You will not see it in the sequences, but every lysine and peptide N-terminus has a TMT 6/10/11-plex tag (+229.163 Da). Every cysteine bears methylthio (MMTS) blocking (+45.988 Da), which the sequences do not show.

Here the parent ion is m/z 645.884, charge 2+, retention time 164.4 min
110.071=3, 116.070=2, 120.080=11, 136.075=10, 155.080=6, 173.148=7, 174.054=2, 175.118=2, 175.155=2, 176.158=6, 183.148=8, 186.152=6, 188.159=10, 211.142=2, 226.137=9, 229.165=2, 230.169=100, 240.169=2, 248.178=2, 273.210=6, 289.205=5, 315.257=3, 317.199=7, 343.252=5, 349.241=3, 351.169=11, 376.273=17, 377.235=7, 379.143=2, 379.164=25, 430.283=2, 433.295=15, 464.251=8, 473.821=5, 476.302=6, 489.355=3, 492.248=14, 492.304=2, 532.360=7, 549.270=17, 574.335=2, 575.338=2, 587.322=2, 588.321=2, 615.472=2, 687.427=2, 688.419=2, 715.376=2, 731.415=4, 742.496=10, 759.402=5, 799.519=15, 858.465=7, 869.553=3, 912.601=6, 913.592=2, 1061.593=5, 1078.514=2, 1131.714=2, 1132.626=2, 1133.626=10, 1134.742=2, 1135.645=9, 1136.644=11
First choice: CLGPLVGK - high, 99%
Modified residues: only the fixed ones
Formula: C52[13C]8H105N11[15N]2O13S2
Calculated mass: 1289.7605 Da
Measured neutral mass: 1289.753 Da
Ions assigned: 230.169 tag ion; 351.169 a1; 376.273 y1; 379.164 b1; 433.295 y2; 464.251 a2; 492.248 b2; 532.360 y3; 549.270 b3; 742.496 y5; 759.402 b5; 799.519 y6; 858.465 b6; 912.601 y7

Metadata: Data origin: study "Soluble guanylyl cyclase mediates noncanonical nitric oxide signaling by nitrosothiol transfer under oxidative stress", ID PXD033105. The study's record names Mus musculus and Rattus norvegicus. The proteins had been digested by trypsin. Tandem mass spectra were obtained on Q Exactive HF.